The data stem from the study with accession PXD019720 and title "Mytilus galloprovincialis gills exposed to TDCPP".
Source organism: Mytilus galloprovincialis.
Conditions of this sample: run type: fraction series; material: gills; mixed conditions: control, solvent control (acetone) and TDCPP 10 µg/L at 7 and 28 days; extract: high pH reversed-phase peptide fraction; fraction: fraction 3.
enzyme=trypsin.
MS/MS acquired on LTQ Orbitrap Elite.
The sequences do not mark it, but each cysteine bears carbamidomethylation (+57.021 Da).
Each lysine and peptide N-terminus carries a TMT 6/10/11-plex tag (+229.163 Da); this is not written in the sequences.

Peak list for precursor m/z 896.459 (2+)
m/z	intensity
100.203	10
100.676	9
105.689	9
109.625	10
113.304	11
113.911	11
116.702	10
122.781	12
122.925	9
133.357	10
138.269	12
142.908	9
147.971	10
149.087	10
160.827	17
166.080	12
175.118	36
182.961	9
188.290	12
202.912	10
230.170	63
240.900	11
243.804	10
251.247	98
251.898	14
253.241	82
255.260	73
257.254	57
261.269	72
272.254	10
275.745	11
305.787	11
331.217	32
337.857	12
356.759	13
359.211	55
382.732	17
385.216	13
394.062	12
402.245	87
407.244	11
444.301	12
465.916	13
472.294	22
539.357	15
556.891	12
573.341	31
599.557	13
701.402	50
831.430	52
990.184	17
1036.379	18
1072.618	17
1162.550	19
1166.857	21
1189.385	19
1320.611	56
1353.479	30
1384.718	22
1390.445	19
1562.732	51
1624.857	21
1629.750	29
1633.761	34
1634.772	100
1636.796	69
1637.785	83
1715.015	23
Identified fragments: 175.12 y1 +R; 402.25 y3 +NL; 831.43 y7; 1320.61 y11; 359.21 b1 +E; 472.29 b2 +I; 573.34 b3 +T; 701.40 b4 +Q; 1162.55 b8; 385.22 y3-NH3; 331.22 a1; 444.30 a2; 230.17 intact tag
Assignment: EITQMESNIDNLR (near certain)
Mods: only the fixed ones
Chemical formula: C71[13C]4H127N20[15N]O27S
Explained intensity: 28%
Backbone bonds with an ion: 8 of 12
Protein: Tektin (MGAL_10B089700, A0A8B6FPY5)
Protein positions: 330-342
Neutral mass: 1790.903 Da
Residues the ladder does not order: M5-E6, S7-N8, I9-D10, N11-L12